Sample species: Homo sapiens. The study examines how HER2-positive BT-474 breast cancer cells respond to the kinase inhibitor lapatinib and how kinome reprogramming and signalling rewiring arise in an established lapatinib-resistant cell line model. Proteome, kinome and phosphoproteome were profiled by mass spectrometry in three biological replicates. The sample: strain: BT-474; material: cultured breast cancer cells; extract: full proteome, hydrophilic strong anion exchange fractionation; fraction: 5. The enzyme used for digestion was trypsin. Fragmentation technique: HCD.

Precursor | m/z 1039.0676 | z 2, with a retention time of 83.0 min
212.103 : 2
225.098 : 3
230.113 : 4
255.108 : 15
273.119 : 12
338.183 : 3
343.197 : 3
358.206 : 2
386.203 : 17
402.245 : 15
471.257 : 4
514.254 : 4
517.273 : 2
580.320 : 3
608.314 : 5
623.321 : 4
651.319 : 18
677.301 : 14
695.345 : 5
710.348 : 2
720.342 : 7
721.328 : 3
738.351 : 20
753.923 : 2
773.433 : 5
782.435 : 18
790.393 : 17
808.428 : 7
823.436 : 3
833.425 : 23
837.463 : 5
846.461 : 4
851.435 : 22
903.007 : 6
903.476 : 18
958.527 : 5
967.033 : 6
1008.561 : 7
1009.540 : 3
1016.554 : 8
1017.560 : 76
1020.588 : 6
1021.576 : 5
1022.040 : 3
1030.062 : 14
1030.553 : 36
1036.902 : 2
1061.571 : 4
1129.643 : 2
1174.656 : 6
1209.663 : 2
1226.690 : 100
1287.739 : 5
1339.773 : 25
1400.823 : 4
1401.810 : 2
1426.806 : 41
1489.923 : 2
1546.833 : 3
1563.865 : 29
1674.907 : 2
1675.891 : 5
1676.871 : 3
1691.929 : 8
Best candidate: (carb)-TQLQHSLPLLLIC(cam)DNLR
Conf.: 99%
Other candidates: none in contention
Chemical formula: C90H153N27O27S
Calculated monoisotopic mass: 2076.1150 Da
Precursor error: +2.7 ppm
Bonds covered: 14 of 16
From protein: rRNA methyltransferase 3, mitochondrial (MRM3, Q9HC36)
Taxon: Homo sapiens
Precursor neutral mass: 2076.121 Da
Annotation:
225.098	int(HS)
255.108	b2-H2O
273.119	b2
338.183	int(HSL)
358.206	a3
386.203	b3
402.245	y3
517.273	y4
623.321	a5
651.319	b5
677.301	y5
720.342	b6-H2O
721.328	b6-NH3
738.351	b6
773.433	y13-H2O^2+
782.435	y13^2+
790.393	y6
823.436	a7
833.425	b7-H2O
837.463	y14-H2O^2+
846.461	y14^2+
851.435	b7
903.007	y15^2+
903.476	y7
958.527	y16-NH3^2+
967.033	y16^2+
1016.554	y8
1030.062	precursor-H2O^2+
1030.553	precursor-NH3^2+
1061.571	b9
1129.643	y9
1174.656	b10
1209.663	y10-NH3
1226.690	y10
1287.739	b11
1339.773	y11
1400.823	b12
1426.806	y12
1546.833	y13-NH3
1563.865	y13
1674.907	y14-NH3
1675.891	b14
1691.929	y14